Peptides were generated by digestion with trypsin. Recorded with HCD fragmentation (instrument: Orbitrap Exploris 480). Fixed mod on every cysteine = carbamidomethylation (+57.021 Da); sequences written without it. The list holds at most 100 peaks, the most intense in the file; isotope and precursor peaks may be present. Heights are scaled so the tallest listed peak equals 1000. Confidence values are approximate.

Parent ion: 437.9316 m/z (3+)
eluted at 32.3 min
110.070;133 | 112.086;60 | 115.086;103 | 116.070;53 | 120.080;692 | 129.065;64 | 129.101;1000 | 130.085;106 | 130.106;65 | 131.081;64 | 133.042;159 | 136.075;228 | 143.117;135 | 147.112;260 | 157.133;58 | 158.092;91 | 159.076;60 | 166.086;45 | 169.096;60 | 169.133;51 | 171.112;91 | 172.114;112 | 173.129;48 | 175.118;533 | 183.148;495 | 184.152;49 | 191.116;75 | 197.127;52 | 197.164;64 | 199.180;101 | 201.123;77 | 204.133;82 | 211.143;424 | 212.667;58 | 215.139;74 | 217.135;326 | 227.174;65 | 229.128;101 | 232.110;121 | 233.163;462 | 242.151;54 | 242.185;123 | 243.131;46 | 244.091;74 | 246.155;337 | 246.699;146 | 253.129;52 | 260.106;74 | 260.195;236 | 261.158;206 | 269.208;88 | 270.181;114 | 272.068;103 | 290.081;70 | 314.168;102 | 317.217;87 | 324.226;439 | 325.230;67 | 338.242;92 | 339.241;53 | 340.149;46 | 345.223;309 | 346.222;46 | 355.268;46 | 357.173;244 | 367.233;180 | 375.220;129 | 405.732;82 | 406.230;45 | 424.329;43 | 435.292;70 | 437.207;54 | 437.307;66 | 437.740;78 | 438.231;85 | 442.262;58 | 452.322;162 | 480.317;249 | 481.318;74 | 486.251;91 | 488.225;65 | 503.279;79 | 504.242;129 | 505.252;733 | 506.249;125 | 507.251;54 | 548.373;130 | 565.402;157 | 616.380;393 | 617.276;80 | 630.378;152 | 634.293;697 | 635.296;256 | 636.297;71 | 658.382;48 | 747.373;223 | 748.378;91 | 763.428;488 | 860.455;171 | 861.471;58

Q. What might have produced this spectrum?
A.
1) LKPILIECVAR [99%]

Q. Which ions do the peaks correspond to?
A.
y4 505.252
y5 634.293
y1 175.118
internal PIL 324.226
y2 246.155
y3 345.223
y5 isotope 635.296
y6 747.373
y7 860.455
b4 452.322
immonium C(cam) 133.042
b5 565.402
b5-NH3 548.373
b2 242.185
y2-NH3 229.128
y1-NH3 158.092
y6 isotope 748.378
y5-NH3 617.276
y5 2nd isotope 636.297
b4-NH3 435.292
internal PIL isotope 325.230
internal PILI 437.307
y4-NH3 488.225
immonium R-NH3 112.086
b3 339.241
y4^2 253.129